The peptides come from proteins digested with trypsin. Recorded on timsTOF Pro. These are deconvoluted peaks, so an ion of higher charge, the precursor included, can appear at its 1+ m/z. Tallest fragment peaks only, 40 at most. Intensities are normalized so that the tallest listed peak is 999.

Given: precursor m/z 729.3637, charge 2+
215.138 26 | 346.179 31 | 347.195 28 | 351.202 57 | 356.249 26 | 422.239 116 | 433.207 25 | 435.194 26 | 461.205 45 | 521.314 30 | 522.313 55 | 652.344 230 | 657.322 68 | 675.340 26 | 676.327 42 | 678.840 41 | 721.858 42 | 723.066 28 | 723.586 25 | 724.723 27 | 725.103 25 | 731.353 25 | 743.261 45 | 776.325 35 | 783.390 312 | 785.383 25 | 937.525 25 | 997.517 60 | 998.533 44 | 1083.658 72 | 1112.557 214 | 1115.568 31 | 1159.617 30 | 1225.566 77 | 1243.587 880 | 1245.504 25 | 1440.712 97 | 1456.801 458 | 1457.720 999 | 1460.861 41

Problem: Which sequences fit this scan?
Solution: {"TIMDK(+86.04)MMVAGFK": "high"}

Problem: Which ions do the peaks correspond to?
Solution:
precursor	1457.72
y10	1243.59
y7	783.39
y6	652.34
y9	1112.56
y4	422.24
y10-18	1225.57
b5-18	657.32
y8	997.52
y3	351.20
b4	461.21
y11(2+)	678.84
b3	346.18
y5	521.31
b5	675.34
b2	215.14

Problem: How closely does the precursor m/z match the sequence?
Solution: Compared with the calculated m/z (729.3637), the error amounts to 0.0 ppm.

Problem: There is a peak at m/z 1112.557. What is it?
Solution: The ion observed at m/z 1112.557 is y9. It represents the last 9 residues (DKMMVAGFK), charge 1+.

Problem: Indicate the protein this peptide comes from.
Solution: Heterogeneous nuclear ribonucleoprotein U (Hnrnpu, Q8VEK3), residues 508 to 519.